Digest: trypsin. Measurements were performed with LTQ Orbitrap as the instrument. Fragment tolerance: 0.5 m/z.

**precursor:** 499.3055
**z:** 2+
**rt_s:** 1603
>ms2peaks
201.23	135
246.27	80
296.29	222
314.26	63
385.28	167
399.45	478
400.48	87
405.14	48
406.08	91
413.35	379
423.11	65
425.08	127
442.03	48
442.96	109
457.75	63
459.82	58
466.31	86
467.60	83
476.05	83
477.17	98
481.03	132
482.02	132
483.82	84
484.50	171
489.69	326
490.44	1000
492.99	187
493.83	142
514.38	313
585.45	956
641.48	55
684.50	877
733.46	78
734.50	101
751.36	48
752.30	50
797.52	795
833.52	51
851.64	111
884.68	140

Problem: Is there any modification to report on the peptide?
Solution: None.

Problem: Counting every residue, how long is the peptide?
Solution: 10 residues long.

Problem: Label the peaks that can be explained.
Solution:
246.27 → y2
514.38 → y5
585.45 → y6
684.50 → y7
797.52 → y8
399.45 → y8++
884.68 → y9
442.96 → y9++
201.23 → b2
314.26 → b3
413.35 → b4
484.50 → b5
851.64 → b9
296.29 → b3-H2O
466.31 → b5-H2O
734.50 → b8-H2O
833.52 → b9-H2O
385.28 → a4
490.44 → p-H2O++

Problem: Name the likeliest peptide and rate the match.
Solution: ISIVANPGVK, 99%

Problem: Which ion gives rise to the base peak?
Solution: m/z 490.44, ion p-H2O++, the whole peptide after loss of water.